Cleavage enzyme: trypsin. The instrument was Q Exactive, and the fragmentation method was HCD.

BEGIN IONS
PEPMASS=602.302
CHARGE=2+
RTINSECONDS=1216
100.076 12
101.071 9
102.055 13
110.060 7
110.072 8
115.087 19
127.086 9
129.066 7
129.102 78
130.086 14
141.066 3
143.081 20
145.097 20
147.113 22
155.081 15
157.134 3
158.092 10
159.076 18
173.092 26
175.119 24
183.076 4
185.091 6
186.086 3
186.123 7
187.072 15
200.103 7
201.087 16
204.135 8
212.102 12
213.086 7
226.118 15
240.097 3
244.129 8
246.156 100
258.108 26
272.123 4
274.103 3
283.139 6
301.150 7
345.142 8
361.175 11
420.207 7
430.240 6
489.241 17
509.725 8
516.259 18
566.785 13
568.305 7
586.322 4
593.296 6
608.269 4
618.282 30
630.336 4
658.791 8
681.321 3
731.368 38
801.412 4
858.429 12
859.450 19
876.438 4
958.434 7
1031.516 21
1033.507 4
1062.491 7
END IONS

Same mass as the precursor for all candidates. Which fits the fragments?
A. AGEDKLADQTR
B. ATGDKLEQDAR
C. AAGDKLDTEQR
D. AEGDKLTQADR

The answer is B. Tally of matched b and y ions: 4 for A, 14 for B, 4 for C and 5 for D.

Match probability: 0.99
Fragment assignments: 101.071 -> imm Q, 102.055 -> imm E, 141.066 -> int(TG-H2O), 145.097 -> a2, 155.081 -> b2-H2O, 158.092 -> y1-NH3, 159.076 -> int(TG), 173.092 -> b2, 175.119 -> y1, 187.072 -> int(DA), 212.102 -> b3-H2O, 240.097 -> int(EQ-H2O), 244.129 -> int(DK), 246.156 -> y2, 258.108 -> int(EQ), 274.103 -> int(TGD), 301.150 -> int(GDK), 345.142 -> b4, 430.240 -> y7^2, 489.241 -> y4, 516.259 -> y9^2, 566.785 -> y10^2, 568.305 -> b6-H2O, 586.322 -> b6, 593.296 -> precursor-H2O^2, 618.282 -> y5, 731.368 -> y6, 859.450 -> y7, 958.434 -> b9, 1031.516 -> y9